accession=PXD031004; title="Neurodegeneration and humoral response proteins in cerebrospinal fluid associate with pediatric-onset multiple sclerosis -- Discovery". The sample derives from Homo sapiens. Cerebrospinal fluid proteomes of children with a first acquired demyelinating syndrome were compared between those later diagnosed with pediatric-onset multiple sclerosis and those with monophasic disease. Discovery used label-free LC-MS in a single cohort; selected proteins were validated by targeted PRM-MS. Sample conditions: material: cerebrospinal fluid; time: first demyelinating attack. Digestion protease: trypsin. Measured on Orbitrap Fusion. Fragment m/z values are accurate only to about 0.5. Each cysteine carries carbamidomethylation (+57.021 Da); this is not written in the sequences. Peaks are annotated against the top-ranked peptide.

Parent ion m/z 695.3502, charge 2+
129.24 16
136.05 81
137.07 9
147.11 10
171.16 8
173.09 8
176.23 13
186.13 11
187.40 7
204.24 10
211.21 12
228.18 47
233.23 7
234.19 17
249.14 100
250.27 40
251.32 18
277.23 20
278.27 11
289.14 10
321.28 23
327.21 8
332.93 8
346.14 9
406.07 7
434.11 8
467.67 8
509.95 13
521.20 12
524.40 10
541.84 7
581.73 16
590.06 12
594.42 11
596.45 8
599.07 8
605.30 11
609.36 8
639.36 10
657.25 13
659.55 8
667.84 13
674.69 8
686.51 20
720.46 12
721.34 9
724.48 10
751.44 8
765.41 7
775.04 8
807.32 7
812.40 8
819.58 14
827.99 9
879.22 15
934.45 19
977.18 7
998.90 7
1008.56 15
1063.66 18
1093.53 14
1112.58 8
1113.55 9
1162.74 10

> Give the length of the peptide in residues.
12 residues.

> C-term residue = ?
Arginine [R].

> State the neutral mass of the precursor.
It is 1388.686 Da, since (m/z − 1.00728) × 2 gives that value.

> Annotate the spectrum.
289.14 -> y2 +NR, 605.30 -> y5 +STK, 720.46 -> y6 +D, 819.58 -> y7 +V, 934.45 -> y8 +D, 1063.66 -> y9 +E, 1162.74 -> y10 +V, 228.18 -> b2 +LN, 327.21 -> b3 +V, 211.21 -> b2-NH3, 686.51 -> p-H2O²⁺

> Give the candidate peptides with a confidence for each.
LNVEDVDSTKNR (prob. 0.99)

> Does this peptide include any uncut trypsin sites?
Yes, 1; the enzyme did not cut after K10.

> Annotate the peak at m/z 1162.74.
The identity of the m/z 1162.74 peak is y10: the last 10 residues (VEDVDSTKNR), charge 1+.

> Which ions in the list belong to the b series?
b2 and b3.